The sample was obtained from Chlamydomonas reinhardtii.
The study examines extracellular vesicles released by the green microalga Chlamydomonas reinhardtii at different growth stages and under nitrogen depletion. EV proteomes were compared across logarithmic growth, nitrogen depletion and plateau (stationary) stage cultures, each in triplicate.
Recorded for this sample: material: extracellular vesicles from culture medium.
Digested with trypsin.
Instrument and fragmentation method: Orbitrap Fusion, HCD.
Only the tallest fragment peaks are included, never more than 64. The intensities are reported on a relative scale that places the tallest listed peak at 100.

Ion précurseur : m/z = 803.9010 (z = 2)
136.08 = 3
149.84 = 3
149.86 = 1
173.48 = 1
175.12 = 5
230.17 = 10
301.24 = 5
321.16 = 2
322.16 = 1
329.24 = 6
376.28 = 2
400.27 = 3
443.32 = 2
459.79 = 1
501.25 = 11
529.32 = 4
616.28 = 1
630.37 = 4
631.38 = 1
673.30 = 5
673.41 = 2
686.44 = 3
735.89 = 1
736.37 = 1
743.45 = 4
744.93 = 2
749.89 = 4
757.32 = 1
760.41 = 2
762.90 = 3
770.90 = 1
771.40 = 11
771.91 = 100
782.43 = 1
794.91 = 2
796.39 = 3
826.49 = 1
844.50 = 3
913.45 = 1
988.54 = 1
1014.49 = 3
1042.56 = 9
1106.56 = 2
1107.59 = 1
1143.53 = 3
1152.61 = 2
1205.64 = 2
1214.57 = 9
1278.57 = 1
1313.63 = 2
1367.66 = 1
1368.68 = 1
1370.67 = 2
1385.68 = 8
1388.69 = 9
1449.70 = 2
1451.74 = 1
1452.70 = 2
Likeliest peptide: [+229.1629]-VAETLTM[+15.9949]DYYR (almost certain)
PTMs: a TMT 6/10/11-plex tag on the N-terminus and oxidation on M7; Mass error: -2.3 ppm; Bonds covered: 9 of 10; Species: Chlamydomonas reinhardtii; Neutral mass: 1605.787 Da
Assignments:
Y immonium: 136.08
y1: 175.12
intact tag: 230.17
a1: 301.24
y2-17: 321.16
b1: 329.24
b2: 400.27
y3: 501.25
b3: 529.32
y4: 616.28
b4: 630.37
b5: 743.45
prec-64^2: 771.91
prec-18^2: 794.91
b6-18: 826.49
b6: 844.50
y8-64: 1014.49
b8-64: 1042.56
b8: 1106.56
y9-64: 1143.53
y10-64: 1214.57
y10: 1278.57